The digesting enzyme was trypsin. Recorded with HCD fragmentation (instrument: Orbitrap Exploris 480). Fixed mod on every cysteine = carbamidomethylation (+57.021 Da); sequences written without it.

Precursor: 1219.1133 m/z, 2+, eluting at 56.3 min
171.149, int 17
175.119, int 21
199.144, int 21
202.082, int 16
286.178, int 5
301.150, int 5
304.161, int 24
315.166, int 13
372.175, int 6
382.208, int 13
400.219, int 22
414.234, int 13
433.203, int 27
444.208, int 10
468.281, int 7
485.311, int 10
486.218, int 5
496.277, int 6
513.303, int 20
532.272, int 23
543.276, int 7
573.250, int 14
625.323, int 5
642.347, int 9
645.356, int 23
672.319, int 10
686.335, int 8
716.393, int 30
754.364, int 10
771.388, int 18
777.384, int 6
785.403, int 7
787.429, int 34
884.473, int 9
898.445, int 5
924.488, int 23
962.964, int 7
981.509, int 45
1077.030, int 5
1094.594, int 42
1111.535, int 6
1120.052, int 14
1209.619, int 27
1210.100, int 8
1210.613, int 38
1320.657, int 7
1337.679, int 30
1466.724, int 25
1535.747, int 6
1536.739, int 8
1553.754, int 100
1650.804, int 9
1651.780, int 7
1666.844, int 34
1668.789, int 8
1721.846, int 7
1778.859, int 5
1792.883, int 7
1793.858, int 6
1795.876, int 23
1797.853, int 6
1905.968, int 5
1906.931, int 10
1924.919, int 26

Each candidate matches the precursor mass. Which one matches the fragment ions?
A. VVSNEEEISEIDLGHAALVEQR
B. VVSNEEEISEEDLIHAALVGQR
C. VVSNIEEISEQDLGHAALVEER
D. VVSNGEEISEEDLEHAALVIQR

Answer: C
b and y ions that find a matching peak: 8 for A, 5 for B, 32 for C and 5 for D.

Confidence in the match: very high, 99%
Peaks accounted for: a2 (171.15), y1 (175.12), b2 (199.14), internal SN (202.08), b3 (286.18), internal VSN (301.15), y2 (304.16), internal SNI (315.17), internal IEE (372.18), b4-18 (382.21), b4 (400.22), internal VSNI (414.23), y3 (433.20), internal SNIE (444.21), a5 (485.31), internal NIEE (486.22), b5-17 (496.28), b5 (513.30), y4 (532.27), b6-17 (625.32), b6 (642.35), y5 (645.36), y6 (716.39), b7-17 (754.36), b7 (771.39), y14(2+) (777.38), y7 (787.43), b8 (884.47), y16(2+) (898.45), y8 (924.49), y17(2+) (962.96), y9 (981.51), y10 (1094.59), y20-17(2+) (1111.54), y20(2+) (1120.05), y11 (1209.62), precursor-18(2+) (1210.10), y11 isotope (1210.61), y12-17 (1320.66), y12 (1337.68), y13 (1466.72), y14-18 (1535.75), y14-17 (1536.74), y14 (1553.75), b15 (1650.80), y15 (1666.84), b16 (1721.85), y16-17 (1778.86), b17 (1792.88), y16 (1795.88), b18 (1905.97), y17 (1924.92)